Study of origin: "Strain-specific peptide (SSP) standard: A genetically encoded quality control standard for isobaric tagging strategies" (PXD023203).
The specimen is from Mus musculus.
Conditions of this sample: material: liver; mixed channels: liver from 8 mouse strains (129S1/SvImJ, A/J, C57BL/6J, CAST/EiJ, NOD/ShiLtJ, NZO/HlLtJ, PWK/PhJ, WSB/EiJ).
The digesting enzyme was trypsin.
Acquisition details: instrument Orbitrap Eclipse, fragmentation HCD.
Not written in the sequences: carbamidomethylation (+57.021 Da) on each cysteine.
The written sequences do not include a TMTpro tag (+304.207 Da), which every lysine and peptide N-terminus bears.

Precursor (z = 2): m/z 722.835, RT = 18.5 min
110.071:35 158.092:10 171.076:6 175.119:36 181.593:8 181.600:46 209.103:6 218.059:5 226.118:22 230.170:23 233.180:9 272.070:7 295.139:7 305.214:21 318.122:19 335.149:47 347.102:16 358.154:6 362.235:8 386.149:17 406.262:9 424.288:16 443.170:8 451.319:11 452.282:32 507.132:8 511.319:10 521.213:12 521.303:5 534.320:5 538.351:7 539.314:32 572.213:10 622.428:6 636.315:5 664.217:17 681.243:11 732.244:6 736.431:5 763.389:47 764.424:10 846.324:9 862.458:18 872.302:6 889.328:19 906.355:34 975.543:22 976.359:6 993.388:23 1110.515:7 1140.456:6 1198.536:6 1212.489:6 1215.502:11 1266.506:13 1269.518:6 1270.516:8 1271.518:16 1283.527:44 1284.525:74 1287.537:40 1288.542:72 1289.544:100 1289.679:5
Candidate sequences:
#1 FSPQCGECR (confident)
PTMs: only the fixed ones; Source protein: Alcohol dehydrogenase 1 (Adh1, P00329); Precursor neutral mass: 1443.655 Da; Specificity: one end was not made by the enzyme; Residues whose order the peaks leave open: P3-Q4, G6-E7
Assignments: {"175.119": "y1", "335.149": "y2", "521.213": "y4", "681.243": "y5", "906.355": "y7", "993.388": "y8", "452.282": "b1", "539.314": "b2", "764.424": "b4", "1110.515": "b7", "158.092": "y1-NH3", "318.122": "y2-NH3", "664.217": "y5-NH3", "889.328": "y7-NH3", "976.359": "y8-NH3", "521.303": "b2-H2O", "424.288": "a1", "511.319": "a2", "736.431": "a4", "347.102": "int. CGE", "386.149": "int. PQC", "443.170": "int. PQCG", "507.132": "int. CGEC", "572.213": "int. PQCGE", "732.244": "int. PQCGEC", "305.214": "whole tag"}